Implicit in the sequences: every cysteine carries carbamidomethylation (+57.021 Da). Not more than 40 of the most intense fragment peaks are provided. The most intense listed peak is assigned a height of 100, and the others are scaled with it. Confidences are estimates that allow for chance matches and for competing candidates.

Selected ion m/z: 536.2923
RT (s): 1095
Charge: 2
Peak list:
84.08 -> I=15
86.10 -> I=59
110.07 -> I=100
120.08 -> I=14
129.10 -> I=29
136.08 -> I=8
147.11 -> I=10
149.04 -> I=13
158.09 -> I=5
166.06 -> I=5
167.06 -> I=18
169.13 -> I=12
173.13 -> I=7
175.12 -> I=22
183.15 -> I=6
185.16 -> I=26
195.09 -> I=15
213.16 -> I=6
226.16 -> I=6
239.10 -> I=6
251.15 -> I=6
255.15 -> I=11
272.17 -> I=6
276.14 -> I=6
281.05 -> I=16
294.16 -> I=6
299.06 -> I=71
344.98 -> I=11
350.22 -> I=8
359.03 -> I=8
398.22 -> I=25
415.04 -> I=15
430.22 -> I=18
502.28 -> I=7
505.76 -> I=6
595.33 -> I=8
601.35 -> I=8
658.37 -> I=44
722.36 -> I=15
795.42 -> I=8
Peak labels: 175.12: y1 | 272.17: y2 | 722.36: y6 | 430.22: y7^2 | 213.16: b2 | 350.22: b3 | 158.09: y1-17 | 255.15: y2-17 | 502.28: y4-64 | 658.37: y6-64 | 795.42: y7-64 | 398.22: y7-64^2 | 185.16: a2 | 195.09: int HG | 294.16: int HGV | 86.10: L/I immonium | 110.07: H immonium | 120.08: F immonium
Rank 1: VIHGVFM[Oxidation]PR
Assignment confidence: confident
Elemental formula: C49H78N14O11S
Monoisotopic mass: 1070.5695 Da
Bonds covered: 4 of 8
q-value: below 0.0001
Taxon: Mus musculus
Stretches of unproven order: V1-I2, G4-M7

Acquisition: Sampled organism(s): Mus musculus. Protease used: trypsin. MS/MS on LTQ Orbitrap Velos, fragmentation by HCD.